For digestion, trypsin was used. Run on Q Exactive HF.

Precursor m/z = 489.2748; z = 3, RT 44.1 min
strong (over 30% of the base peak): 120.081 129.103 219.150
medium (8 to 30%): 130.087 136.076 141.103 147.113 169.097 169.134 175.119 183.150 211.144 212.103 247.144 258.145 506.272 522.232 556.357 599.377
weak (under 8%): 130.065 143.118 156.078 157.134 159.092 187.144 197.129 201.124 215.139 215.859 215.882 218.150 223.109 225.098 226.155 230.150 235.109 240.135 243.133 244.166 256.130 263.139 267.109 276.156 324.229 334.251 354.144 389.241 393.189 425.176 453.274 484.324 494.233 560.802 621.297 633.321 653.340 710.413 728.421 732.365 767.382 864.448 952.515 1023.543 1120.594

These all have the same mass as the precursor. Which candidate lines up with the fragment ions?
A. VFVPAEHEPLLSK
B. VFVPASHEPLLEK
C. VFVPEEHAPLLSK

The answer is B. Count the b and y ions that match: 6 for A, 10 for B and 5 for C.

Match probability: 99%
Assigned peaks:
mz,ion
120.081,F immonium
219.150,a2
129.103,y1-H2O
247.144,b2
599.377,y5
130.087,y1-NH3
147.113,y1
522.232,internal PASHE
141.103,internal PA-CO
258.145,y2-H2O
169.097,internal PA
211.144,internal PL
183.150,internal PL-CO
169.134,internal VP-CO
276.156,y2
453.274,internal EPLL
225.098,internal SH
728.421,y6
267.109,internal HE
560.802,y10 2+
389.241,y3
354.144,internal SHE
324.229,internal PLL
197.129,internal VP
130.065,y2-NH3 2+
710.413,y6-H2O
952.515,y8
425.176,internal ASHE
393.189,internal PASH
215.139,internal LE-CO
1023.543,y9
243.133,internal LE
1120.594,y10
256.130,internal PAS